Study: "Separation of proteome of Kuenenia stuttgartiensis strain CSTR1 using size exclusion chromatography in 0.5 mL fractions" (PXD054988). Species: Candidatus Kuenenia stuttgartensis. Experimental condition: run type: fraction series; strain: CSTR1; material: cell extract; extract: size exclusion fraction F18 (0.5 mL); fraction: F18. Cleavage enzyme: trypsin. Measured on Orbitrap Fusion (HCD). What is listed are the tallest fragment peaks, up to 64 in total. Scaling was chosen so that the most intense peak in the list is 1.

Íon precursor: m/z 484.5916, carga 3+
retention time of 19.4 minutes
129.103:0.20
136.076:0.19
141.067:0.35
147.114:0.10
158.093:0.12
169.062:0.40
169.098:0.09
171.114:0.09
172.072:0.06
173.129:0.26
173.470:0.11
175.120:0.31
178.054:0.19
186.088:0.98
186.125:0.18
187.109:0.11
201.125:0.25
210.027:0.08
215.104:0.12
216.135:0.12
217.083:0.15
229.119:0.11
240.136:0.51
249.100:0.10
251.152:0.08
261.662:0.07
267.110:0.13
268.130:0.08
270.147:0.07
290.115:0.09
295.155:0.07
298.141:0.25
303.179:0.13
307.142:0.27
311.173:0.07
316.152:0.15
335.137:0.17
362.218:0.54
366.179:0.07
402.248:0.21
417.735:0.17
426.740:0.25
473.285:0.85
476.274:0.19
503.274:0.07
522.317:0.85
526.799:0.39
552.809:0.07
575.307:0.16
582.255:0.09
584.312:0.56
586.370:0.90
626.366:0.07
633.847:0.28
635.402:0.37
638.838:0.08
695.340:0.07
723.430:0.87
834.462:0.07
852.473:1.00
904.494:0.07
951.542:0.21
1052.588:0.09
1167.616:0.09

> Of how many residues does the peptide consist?
The peptide is 13 residues long.

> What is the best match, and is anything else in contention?
  ANVDTVEHLAVQR, probability 99%

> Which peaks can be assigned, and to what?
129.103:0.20 [none]
136.076:0.19 [none]
141.067:0.35 [none]
147.114:0.10 [none]
158.093:0.12 [a2]
169.062:0.40 [b2-NH3]
169.098:0.09 [none]
171.114:0.09 [int. AV]
172.072:0.06 [none]
173.129:0.26 [int. TV-CO]
173.470:0.11 [none]
175.120:0.31 [y1]
178.054:0.19 [none]
186.088:0.98 [b2]
186.125:0.18 [none]
187.109:0.11 [int. VD-CO]
201.125:0.25 [int. TV]
210.027:0.08 [none]
215.104:0.12 [int. VD]
216.135:0.12 [none]
217.083:0.15 [int. DT]
229.119:0.11 [int. VE]
240.136:0.51 [none]
249.100:0.10 [int. EH-H2O]
251.152:0.08 [int. HL]
261.662:0.07 [none]
267.110:0.13 [int. EH]
268.130:0.08 [b3-NH3]
270.147:0.07 [none]
290.115:0.09 [none]
295.155:0.07 [none]
298.141:0.25 [int. VDT-H2O]
303.179:0.13 [y2]
307.142:0.27 [none]
311.173:0.07 [none]
316.152:0.15 [int. VDT]
335.137:0.17 [none]
362.218:0.54 [y6(2+)]
366.179:0.07 [int. VEH]
402.248:0.21 [y3]
417.735:0.17 [y7-H2O(2+)]
426.740:0.25 [y7(2+)]
473.285:0.85 [y4]
476.274:0.19 [y8(2+)]
503.274:0.07 [none]
522.317:0.85 [none]
526.799:0.39 [y9(2+)]
552.809:0.07 [none]
575.307:0.16 [b11(2+)]
582.255:0.09 [none]
584.312:0.56 [y10(2+)]
586.370:0.90 [y5]
626.366:0.07 [none]
633.847:0.28 [y11(2+)]
635.402:0.37 [none]
638.838:0.08 [none]
695.340:0.07 [none]
723.430:0.87 [y6]
834.462:0.07 [y7-H2O]
852.473:1.00 [y7]
904.494:0.07 [none]
951.542:0.21 [y8]
1052.588:0.09 [y9]
1167.616:0.09 [y10]

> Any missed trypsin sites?
None.

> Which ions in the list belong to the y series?
y1, y2, y3, y4, y5, y6, y7, y8, y9, y10 and y11.